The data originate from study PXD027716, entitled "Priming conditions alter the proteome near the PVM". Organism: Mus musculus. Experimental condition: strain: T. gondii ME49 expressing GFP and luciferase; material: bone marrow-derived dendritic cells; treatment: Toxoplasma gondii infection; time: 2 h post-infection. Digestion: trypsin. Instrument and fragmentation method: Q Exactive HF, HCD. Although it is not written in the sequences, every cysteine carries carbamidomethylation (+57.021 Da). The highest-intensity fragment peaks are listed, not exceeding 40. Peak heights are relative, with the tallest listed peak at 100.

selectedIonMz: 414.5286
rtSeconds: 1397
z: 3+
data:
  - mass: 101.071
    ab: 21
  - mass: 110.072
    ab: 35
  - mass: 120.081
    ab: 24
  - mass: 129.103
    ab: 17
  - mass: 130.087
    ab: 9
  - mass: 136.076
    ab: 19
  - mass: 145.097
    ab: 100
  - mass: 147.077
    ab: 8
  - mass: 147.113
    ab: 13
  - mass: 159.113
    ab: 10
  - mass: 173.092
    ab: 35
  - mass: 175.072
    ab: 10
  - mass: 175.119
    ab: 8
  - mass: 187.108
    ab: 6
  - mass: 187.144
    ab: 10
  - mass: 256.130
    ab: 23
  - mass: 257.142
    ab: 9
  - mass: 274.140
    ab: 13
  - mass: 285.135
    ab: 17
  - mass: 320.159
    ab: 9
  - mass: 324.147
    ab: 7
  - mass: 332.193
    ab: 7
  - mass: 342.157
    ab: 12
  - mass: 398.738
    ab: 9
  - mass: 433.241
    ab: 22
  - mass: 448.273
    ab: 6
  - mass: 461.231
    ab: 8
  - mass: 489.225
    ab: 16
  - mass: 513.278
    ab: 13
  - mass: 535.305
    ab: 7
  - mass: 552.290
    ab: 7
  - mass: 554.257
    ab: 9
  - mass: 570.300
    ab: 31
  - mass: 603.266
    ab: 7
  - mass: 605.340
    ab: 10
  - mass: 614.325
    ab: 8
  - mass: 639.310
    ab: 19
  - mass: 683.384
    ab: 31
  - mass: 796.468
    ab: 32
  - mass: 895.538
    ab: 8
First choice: HFGFNPEEHK, probability 0.99
Chemical formula: C57H76N16O16
Monoisotopic mass: 1240.5625 Da
Precursor error: +1.2 ppm
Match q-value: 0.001
Protein match: E3 ubiquitin-protein ligase RNF213 (Rnf213, E9Q555)
Protein positions: 359-368
Observed mass: 1240.564 Da
Order not fixed by the main ion series: H1-F2, P6-H9
Ion assignments:
| m/z | ion |
|---|---|
| 110.072 | imm. H |
| 120.081 | imm. F |
| 129.103 | y1-18 |
| 130.087 | y1-17 |
| 147.113 | y1 |
| 257.142 | a2 |
| 285.135 | b2 |
| 320.159 | y5^2 |
| 324.147 | b3-18 |
| 342.157 | b3 |
| 461.231 | a4 |
| 489.225 | b4 |
| 603.266 | b5 |
| 639.310 | y5 |
Likely also present: TASSVLLHTGQK (3+, m/z 414.57): b2 173.092, y3 332.193, y4 433.241, y5 570.300, y6 683.384, y7 796.468, y8 895.538